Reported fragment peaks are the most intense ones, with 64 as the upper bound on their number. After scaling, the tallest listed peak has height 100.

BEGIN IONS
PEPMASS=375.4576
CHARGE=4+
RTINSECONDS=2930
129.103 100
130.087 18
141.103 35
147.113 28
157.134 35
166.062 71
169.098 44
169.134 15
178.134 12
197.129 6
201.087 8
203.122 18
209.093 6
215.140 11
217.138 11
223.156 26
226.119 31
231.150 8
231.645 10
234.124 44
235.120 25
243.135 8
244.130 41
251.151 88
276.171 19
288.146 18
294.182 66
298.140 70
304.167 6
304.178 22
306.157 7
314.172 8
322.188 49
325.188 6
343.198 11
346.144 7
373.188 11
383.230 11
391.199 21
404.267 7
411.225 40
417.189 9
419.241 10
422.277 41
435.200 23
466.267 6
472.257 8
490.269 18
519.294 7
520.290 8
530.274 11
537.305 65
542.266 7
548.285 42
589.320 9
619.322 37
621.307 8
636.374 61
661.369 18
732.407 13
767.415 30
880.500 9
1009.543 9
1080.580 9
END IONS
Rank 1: AIHPAELMVDKFK, very high, 99%
Mods: none | Intensity explained: 56% | Backbone bonds with an ion: 10 of 12 | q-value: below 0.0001 | Protein's organism: Sulfurospirillum multivorans | Observed mass: 1497.801 Da | Residues whose order the peaks leave open: A1-H3
Identified fragments:
y1-H2O	129.103
y1-NH3	130.087
y1	147.113
a2	157.134
y2-H2O	276.171
y2	294.182
int PAE	298.140
b3-H2O	304.178
int HPA	306.157
int AEL	314.172
b3	322.188
int VDK	343.198
int MVD	346.144
int DKF	391.199
y3-H2O	404.267
int PAEL	411.225
b4	419.241
y3	422.277
int HPAE	435.200
int VDKF	490.269
y4-H2O	519.294
b10-H2O²⁺	530.274
y4	537.305
int PAELM	542.266
y10²⁺	589.320
b6	619.322
y5	636.374
b7	732.407
y6	767.415
y7	880.500
y8	1009.543
y9	1080.580

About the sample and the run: Species listed for the study: Sulfurospirillum multivorans and Sulfurospirillum cavolei NBRC 109482. Sample details: material: cells; extract: crude extract, short SDS gel cleanup. enzyme=trypsin. The fragmentation method was HCD, and the measurements were made on Orbitrap Fusion.